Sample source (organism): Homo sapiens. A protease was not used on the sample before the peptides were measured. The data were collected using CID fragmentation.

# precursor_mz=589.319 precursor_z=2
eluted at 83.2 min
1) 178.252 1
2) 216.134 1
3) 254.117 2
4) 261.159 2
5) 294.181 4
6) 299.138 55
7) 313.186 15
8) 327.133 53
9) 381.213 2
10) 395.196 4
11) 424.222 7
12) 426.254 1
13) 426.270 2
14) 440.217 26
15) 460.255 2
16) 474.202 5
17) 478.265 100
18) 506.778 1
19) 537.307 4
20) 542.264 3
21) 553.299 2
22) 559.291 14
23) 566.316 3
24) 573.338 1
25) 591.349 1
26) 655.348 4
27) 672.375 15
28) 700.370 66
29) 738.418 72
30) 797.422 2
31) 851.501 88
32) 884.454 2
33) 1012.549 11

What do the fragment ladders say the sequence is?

The 2+ precursor ion, m/z 589.319, has neutral mass 1176.623 Da.

y ions read from the C-terminal end; the starting point is water plus a proton (19.018):
y2 294.181: +275.163 = a gap (could be F + K, in either order)
y3 381.213: +87.032 = S
y4 478.265: +97.052 = P
y5 591.349: +113.084 = L/I
y6 738.418: +147.069 = F
y7 851.501: +113.083 = L/I
How far from the last y ion to MH+? 326.13 = a mass that would fit Y + Y

b series read N-terminus first; origin at a proton (1.007):
b2 327.133: +326.126 = a mass that would fit Y + Y
b3 440.217: +113.084 = L/I
b5 700.370: +260.153 = a gap (could be F + L/I, in either order)
b6 797.422: +97.052 = P
b7 884.454: +87.032 = S
b8 1012.549: +128.095 = K
The last b ion falls 147.07 short of MH+ minus water, which corresponds to F

Result: (326.126 Da)LFLPSKF, incomplete where a mass is shown. Any L could be I.

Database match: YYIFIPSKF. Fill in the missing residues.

The gap of 326.126 is YY, calculated 326.127.
Total: 1176.622 Da calculated, 1176.623 Da from the precursor.

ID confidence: 99%
Fragment assignments:
- 216.134: internal SK
- 261.159: internal IF
- 294.181: y2
- 299.138: a2
- 313.186: internal PSK
- 327.133: b2
- 381.213: y3
- 424.222: internal YIF
- 426.254: y7^2
- 426.270: internal IPSK
- 440.217: b3
- 460.255: y4-18
- 478.265: y4
- 506.778: b8^2
- 537.307: internal YIFI
- 573.338: y5-18
- 591.349: y5
- 672.375: a5
- 700.370: b5
- 738.418: y6
- 797.422: b6
- 851.501: y7
- 884.454: b7
- 1012.549: b8